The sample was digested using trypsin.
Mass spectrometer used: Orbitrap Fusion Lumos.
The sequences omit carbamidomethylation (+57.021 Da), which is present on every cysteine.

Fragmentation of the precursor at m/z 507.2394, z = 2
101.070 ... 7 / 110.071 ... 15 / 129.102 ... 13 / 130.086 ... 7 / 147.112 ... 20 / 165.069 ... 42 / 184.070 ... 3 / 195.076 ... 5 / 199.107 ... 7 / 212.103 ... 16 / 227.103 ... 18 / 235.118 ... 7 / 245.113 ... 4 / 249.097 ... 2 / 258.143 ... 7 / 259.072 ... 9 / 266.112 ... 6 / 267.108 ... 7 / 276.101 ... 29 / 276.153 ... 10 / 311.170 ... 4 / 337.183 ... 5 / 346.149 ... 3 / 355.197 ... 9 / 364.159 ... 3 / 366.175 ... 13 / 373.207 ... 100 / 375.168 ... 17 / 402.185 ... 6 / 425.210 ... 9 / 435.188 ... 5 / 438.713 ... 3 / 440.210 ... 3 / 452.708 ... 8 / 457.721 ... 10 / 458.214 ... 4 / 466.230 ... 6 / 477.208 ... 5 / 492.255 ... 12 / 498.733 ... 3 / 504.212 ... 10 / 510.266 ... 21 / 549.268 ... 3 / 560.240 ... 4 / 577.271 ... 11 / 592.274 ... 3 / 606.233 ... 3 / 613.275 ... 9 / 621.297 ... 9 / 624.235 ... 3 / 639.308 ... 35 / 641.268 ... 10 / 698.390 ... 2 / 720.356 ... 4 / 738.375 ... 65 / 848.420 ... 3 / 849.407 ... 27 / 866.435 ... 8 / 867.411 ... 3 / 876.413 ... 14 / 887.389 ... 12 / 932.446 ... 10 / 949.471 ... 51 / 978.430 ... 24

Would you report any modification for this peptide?
Yes. Reportable: oxidation on M1.

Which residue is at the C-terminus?
The residue is lysine (K).

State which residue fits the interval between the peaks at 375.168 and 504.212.
The two peaks differ by 129.044; this matches glutamate (E), residue mass 129.043.

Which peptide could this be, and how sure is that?
M[Oxidation]QVEHPEK
Assignment confidence: almost certain, 99%
Alternatives: nothing close

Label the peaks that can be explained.
373.207 y(3); 738.375 y(6); 639.308 y(5); 276.101 b(2); 849.407 y(7)-NH3; 510.266 y(4); 147.112 y(1); 227.103 PE internal; 375.168 b(3); 212.103 b(2)-CH4SO; 110.071 immonium H; 366.175 VEH internal; 129.102 y(1)-H2O; 492.255 y(4)-H2O; 577.271 b(5)-CH4SO; 641.268 b(5); 276.153 y(2); 504.212 b(4); 259.072 b(2)-NH3; 613.275 a(5); 355.197 y(3)-H2O; 621.297 y(5)-H2O; 425.210 y(7)-NH3++; 866.435 y(7); 101.070 immonium Q; 267.108 EH internal; 130.086 y(1)-NH3; 235.118 HP internal; 258.143 y(2)-H2O; 199.107 PE-CO internal; 311.170 b(3)-CH4SO; 440.210 b(4)-CH4SO; 848.420 y(7)-H2O; 346.149 EHP-H2O internal; 364.159 EHP internal; 249.097 EH-H2O internal

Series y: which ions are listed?
y1, y2, y3, y4, y5, y6 and y7.